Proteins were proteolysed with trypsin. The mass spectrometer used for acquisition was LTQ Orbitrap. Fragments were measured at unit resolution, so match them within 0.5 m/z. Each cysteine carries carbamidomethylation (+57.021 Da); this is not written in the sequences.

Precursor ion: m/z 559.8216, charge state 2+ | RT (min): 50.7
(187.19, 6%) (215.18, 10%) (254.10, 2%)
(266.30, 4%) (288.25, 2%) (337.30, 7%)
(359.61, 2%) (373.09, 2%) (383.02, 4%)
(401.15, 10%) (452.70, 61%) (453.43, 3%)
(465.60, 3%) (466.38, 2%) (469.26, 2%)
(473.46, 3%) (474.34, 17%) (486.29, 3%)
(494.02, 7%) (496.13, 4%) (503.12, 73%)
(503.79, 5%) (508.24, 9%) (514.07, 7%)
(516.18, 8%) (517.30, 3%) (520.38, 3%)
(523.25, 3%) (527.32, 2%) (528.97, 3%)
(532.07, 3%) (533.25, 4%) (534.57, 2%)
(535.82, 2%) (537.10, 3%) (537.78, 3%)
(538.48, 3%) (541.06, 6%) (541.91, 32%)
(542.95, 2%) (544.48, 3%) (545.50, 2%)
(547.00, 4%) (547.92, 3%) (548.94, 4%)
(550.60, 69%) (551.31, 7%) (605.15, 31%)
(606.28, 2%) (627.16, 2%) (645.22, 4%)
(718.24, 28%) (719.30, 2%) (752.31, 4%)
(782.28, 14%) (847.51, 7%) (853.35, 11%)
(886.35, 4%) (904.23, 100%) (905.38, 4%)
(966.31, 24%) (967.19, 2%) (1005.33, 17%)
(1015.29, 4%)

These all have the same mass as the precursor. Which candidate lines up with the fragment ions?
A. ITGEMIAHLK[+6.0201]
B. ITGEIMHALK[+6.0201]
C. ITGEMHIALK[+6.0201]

Option B. Matched b and y ions stand at 15 for A, 18 for B and 15 for C.

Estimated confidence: near certain
Ions assigned: 904.23: y8; 503.12: y9²⁺; 550.60: p-H2O²⁺; 452.70: y8²⁺; 605.15: y5; 718.24: y6; 966.31: b9; 474.34: y4; 1005.33: y9; 782.28: b7; 853.35: b8; 215.18: b2; 401.15: b4; 847.51: y7; 514.07: b5; 337.30: y3; 187.19: a2; 886.35: y8-H2O; 496.13: b5-H2O; 266.30: y2; 383.02: b4-H2O; 905.38: y8 isotope; 645.22: b6; 719.30: y6 isotope; 373.09: a4; 606.28: y5 isotope; 627.16: b6-H2O; 967.19: b9 isotope; 254.10: b3-H2O